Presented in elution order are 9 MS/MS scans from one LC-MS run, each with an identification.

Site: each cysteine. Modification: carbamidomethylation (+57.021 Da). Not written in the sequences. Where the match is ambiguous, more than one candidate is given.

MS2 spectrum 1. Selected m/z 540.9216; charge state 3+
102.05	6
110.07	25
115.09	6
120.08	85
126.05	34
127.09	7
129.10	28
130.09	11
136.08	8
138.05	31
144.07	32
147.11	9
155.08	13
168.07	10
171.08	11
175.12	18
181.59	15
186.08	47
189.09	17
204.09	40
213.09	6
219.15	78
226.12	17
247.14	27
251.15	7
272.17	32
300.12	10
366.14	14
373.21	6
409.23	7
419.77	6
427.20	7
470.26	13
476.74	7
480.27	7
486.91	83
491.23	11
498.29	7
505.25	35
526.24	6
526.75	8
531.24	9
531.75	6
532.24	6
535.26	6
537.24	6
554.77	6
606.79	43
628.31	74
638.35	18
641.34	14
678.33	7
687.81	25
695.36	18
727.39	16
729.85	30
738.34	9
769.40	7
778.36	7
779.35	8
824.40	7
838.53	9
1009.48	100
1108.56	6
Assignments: 175.12 = y1, 272.17 = y2, 409.23 = y3, 480.27 = y4, 695.36 = y6, 824.40 = y7, 476.74 = y9++, 1009.48 = y10, 505.25 = y10++, 1108.56 = y11, 554.77 = y11++, 247.14 = b2, 678.33 = y6-NH3, 219.15 = a2, 138.05 = ox HexNAc fragment, 144.07 = ox HexNAc fragment, 168.07 = ox HexNAc-2H2O, 186.08 = ox HexNAc-H2O, 204.09 = ox HexNAc, 366.14 = ox HexHexNAc, 486.91 = Y1+++, 628.31 = Y0++, 729.85 = Y1++, 102.05 = E immonium, 110.07 = H immonium, 120.08 = F immonium
Putative IDs: {"FVGGAENT(+365.13)AHPR": "good, 90%"}

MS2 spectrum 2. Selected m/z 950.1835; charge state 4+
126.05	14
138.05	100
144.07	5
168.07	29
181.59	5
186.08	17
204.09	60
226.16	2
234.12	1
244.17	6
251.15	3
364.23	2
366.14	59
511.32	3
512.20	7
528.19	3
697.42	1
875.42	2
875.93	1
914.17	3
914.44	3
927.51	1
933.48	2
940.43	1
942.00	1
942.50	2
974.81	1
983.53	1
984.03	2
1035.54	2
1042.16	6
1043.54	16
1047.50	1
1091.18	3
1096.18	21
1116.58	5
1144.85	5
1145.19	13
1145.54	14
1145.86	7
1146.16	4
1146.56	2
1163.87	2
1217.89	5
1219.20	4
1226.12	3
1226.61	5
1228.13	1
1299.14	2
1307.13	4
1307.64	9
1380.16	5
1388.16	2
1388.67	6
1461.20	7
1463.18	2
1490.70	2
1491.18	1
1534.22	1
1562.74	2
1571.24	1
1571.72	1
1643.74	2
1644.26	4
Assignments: 244.17 = y2, 511.32 = y5, 697.42 = y7, 927.51 = y9, 251.15 = b2, 364.23 = b3, 226.16 = y2-H2O, 138.05 = ox HexNAc fragment, 144.07 = ox HexNAc fragment, 168.07 = ox HexNAc-2H2O, 186.08 = ox HexNAc-H2O, 204.09 = ox HexNAc, 366.14 = ox HexHexNAc, 512.20 = ox HexHexNAcFuc, 528.19 = ox Hex2HexNAc, 942.00 = Y0++, 1043.54 = Y1++, 1116.58 = Y1+Fuc++, 1226.12 = Y3++, 1307.13 = Y4++, 1388.16 = Y5++, 942.50 = Y0++ iso1, 1307.64 = Y4++ iso1, 1388.67 = Y5++ iso1
Putative IDs: {"LHINHNNLTESVGPLPK carrying about 1915 Da of N-glycan of unsettled composition": "good, 90%"}

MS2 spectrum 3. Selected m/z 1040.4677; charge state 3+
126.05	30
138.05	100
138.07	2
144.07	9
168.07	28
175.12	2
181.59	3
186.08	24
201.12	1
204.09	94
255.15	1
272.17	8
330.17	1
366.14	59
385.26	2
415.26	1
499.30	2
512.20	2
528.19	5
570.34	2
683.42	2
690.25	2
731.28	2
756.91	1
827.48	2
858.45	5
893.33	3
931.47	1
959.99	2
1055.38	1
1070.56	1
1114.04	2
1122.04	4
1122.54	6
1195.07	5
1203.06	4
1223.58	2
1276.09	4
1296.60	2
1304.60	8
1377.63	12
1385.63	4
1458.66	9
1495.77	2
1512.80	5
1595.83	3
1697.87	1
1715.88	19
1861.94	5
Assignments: 175.12 = y1, 272.17 = y2, 385.26 = y3, 499.30 = y4, 570.34 = y5, 683.42 = y6, 827.48 = y8, 1070.56 = y10, 330.17 = b3, 255.15 = y2-NH3, 138.05 = ox HexNAc fragment, 144.07 = ox HexNAc fragment, 168.07 = ox HexNAc-2H2O, 186.08 = ox HexNAc-H2O, 204.09 = ox HexNAc, 366.14 = ox HexHexNAc, 512.20 = ox HexHexNAcFuc, 528.19 = ox Hex2HexNAc, 756.91 = Y0++, 858.45 = Y1++, 931.47 = Y1+Fuc++, 959.99 = Y2++, 1122.04 = Y4++, 1203.06 = Y5++, 1512.80 = Y0, 1715.88 = Y1, 1861.94 = Y1+Fuc, 201.12 = internal SL, 1122.54 = Y4++ iso1
Putative IDs: {"ITDIEN(+1606.59)GSLANIPR": "good, 90%"}

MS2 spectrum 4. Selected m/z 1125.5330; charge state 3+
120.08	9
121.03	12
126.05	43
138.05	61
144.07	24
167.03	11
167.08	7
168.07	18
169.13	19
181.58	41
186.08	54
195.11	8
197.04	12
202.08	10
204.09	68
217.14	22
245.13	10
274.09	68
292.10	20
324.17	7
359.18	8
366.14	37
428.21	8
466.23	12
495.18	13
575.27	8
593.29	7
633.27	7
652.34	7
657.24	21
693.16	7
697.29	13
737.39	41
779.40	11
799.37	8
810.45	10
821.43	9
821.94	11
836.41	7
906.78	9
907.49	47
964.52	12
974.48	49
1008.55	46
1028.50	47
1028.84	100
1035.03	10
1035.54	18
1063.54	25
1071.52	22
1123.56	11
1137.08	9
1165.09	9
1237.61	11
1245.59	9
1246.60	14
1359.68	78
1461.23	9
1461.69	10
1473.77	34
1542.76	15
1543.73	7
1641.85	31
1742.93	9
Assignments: 810.45 = y7, 907.49 = y8, 1008.55 = y9, 1123.56 = y10, 1473.77 = y14, 737.39 = y14++, 1641.85 = y16, 821.43 = y16++, 1742.93 = y17, 1035.03 = y21++, 1063.54 = y22++, 1137.08 = y23++, 1237.61 = y25++, 245.13 = b2, 359.18 = b3, 1245.59 = b13, 1359.68 = y13-NH3, 575.27 = b5-H2O, 633.27 = b6-NH3, 1165.09 = b24-NH3++, 217.14 = a2, 138.05 = ox HexNAc fragment, 144.07 = ox HexNAc fragment, 168.07 = ox HexNAc-2H2O, 186.08 = ox HexNAc-H2O, 204.09 = ox HexNAc, 274.09 = ox NeuAc-H2O, 292.10 = ox NeuAc, 366.14 = ox HexHexNAc, 657.24 = ox HexHexNAcNeuAc, 906.78 = Y0+++, 974.48 = Y1+++, 1461.23 = Y1++, 195.11 = internal PP, 202.08 = internal NS, 466.23 = internal PPGVD, 120.08 = F immonium, 821.94 = y16++ iso1, 1246.60 = b13 iso1
Putative IDs: {"IMNSFGPSAATPAPPGVDTPPPSRPEK plus O-linked sugar of composition HexNAc1Hex1NeuAc1 (+656.228 Da), site not determined": "good, 90%"}

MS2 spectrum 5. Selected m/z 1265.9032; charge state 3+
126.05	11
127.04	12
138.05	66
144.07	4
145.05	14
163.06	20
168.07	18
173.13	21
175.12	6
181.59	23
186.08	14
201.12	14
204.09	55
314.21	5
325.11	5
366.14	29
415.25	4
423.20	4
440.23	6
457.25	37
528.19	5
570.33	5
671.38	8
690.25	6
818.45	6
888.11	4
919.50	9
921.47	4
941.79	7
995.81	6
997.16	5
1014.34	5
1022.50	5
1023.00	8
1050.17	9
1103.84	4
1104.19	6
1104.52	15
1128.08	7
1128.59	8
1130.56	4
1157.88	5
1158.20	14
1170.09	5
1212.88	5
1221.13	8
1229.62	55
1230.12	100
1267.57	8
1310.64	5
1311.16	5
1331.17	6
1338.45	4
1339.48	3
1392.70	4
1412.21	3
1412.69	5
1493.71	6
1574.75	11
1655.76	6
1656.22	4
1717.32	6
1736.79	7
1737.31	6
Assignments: 175.12 = y1, 457.25 = y4, 570.33 = y5, 671.38 = y6, 818.45 = y7, 919.50 = y8, 201.12 = b2, 314.21 = b3, 415.25 = b4, 440.23 = y4-NH3, 173.13 = a2, 138.05 = ox HexNAc fragment, 144.07 = ox HexNAc fragment, 168.07 = ox HexNAc-2H2O, 186.08 = ox HexNAc-H2O, 204.09 = ox HexNAc, 366.14 = ox HexHexNAc, 528.19 = ox Hex2HexNAc, 941.79 = Y2+Fuc+++, 1310.64 = Y1+Fuc++
Putative IDs: {"TVLTPATNHM(+15.99)GN(+1524.53)VTFTIPANR": "good, 90%"}

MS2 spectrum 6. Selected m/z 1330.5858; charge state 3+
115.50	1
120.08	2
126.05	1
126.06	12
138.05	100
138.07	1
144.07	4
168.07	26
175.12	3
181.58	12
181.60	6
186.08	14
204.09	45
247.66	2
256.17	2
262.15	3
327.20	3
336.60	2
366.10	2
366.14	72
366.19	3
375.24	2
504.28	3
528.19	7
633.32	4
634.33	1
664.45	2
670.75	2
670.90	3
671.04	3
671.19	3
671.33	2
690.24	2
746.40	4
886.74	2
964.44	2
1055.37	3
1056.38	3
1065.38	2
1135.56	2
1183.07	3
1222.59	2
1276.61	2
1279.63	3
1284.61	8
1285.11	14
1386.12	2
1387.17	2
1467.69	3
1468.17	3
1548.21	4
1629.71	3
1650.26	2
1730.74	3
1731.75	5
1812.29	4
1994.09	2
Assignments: 175.12 = y1, 262.15 = y2, 375.24 = y3, 504.28 = y4, 633.32 = y5, 746.40 = y6, 1222.59 = y10, 1279.63 = y11, 256.17 = b3, 327.20 = b4, 138.05 = ox HexNAc fragment, 144.07 = ox HexNAc fragment, 168.07 = ox HexNAc-2H2O, 186.08 = ox HexNAc-H2O, 204.09 = ox HexNAc, 366.14 = ox HexHexNAc, 528.19 = ox Hex2HexNAc, 1183.07 = Y0++, 1284.61 = Y1++, 1548.21 = Y4++, 120.08 = F immonium, 1285.11 = Y1++ iso1
Putative IDs: {"AALAAFNAQNN(+1622.58)GSNFQLEEISR isolated at M+2": "good, 90%"}

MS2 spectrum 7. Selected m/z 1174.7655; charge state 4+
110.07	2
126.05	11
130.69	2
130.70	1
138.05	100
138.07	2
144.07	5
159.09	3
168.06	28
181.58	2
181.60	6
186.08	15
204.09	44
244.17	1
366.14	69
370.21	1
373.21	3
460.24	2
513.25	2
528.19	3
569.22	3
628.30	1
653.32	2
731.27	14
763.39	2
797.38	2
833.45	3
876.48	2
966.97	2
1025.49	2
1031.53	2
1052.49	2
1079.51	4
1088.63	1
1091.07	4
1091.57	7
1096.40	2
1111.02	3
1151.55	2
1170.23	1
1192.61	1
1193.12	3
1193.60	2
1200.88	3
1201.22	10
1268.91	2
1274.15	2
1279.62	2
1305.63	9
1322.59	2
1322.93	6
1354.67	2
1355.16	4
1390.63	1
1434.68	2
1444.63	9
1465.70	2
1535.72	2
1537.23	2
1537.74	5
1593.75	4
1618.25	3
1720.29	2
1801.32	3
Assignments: 513.25 = y4, 763.39 = y6, 876.48 = y7, 1088.63 = y9, 138.05 = ox HexNAc fragment, 144.07 = ox HexNAc fragment, 168.06 = ox HexNAc-2H2O, 186.08 = ox HexNAc-H2O, 204.09 = ox HexNAc, 366.14 = ox HexHexNAc, 528.19 = ox Hex2HexNAc, 1091.07 = Y1++, 1192.61 = Y2++, 1354.67 = Y4++, 110.07 = H immonium, 1091.57 = Y1++ iso1
Putative IDs: {"NSFN(+2717.98)ISNLLVLHLSHNR": "good, 90%"}

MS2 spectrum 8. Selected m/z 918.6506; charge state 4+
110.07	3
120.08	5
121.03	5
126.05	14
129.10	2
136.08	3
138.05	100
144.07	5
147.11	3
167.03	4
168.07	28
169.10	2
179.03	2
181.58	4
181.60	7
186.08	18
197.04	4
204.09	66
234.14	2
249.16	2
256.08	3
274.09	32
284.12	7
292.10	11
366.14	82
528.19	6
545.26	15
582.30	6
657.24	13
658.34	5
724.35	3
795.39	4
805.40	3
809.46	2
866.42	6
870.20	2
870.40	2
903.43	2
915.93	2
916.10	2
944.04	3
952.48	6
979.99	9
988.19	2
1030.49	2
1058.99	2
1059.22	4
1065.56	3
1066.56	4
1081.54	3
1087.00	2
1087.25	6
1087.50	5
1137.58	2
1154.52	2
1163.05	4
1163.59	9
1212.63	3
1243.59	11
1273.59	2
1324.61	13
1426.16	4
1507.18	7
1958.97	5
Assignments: 147.11 = y1, 545.26 = y5, 658.34 = y6, 805.40 = y7, 952.48 = y8, 1065.56 = y9, 129.10 = y1-H2O, 1081.54 = b10-NH3, 249.16 = a2, 138.05 = ox HexNAc fragment, 144.07 = ox HexNAc fragment, 168.07 = ox HexNAc-2H2O, 186.08 = ox HexNAc-H2O, 204.09 = ox HexNAc, 274.09 = ox NeuAc-H2O, 292.10 = ox NeuAc, 366.14 = ox HexHexNAc, 528.19 = ox Hex2HexNAc, 657.24 = ox HexHexNAcNeuAc, 979.99 = Y1++, 1243.59 = Y4++, 1324.61 = Y5++, 1958.97 = Y1, 120.08 = F immonium, 136.08 = Y immonium, 1066.56 = y9 iso1
Putative IDs: {"YLGN(+1913.68)ATAIFFLPDEGK isolated at M+2": "good, 90%"}

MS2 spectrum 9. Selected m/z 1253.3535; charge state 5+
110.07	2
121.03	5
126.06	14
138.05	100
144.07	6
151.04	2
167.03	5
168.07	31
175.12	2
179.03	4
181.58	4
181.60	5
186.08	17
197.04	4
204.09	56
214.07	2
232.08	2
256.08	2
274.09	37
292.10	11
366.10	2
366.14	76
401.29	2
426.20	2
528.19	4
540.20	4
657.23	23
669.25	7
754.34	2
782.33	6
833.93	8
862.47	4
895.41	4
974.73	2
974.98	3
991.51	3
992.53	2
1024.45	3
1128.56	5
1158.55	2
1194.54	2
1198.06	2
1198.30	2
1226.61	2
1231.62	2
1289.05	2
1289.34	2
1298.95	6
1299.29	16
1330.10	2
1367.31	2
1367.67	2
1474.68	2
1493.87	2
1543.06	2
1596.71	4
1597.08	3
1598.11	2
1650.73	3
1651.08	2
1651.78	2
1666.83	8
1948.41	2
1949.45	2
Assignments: 175.12 = y1, 401.29 = y3, 862.47 = y7, 991.51 = y8, 1128.56 = y9, 1666.83 = y14, 833.93 = y14++, 540.20 = b5, 669.25 = b6, 782.33 = b7, 895.41 = b8, 1024.45 = b9, 754.34 = a7, 138.05 = ox HexNAc fragment, 144.07 = ox HexNAc fragment, 168.07 = ox HexNAc-2H2O, 186.08 = ox HexNAc-H2O, 204.09 = ox HexNAc, 274.09 = ox NeuAc-H2O, 292.10 = ox NeuAc, 366.14 = ox HexHexNAc, 528.19 = ox Hex2HexNAc, 657.23 = ox HexHexNAcNeuAc, 1298.95 = Y1+++, 1474.68 = Y4+++, 426.20 = internal PEAQ, 110.07 = H immonium, 1299.29 = Y1+++ iso1
Putative IDs: {"ADTHDEILEGLNFN(+2569.90)LTEIPEAQIHEGFQELLR isolated at M+1": "good, 90%"}

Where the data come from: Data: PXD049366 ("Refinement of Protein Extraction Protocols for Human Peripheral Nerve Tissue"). The sample was obtained from Homo sapiens. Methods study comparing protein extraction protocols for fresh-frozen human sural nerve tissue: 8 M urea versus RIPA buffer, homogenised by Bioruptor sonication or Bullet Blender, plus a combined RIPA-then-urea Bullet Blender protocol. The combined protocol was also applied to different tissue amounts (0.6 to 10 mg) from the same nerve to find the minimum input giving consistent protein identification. Sample conditions: material: sural nerve tissue, fresh frozen; extract: RIPA buffer then 8 M urea, Bullet Blender; dose: 10000 µg tissue. Proteins were cut into peptides with trypsin. Data were collected with HCD fragmentation on Orbitrap Eclipse.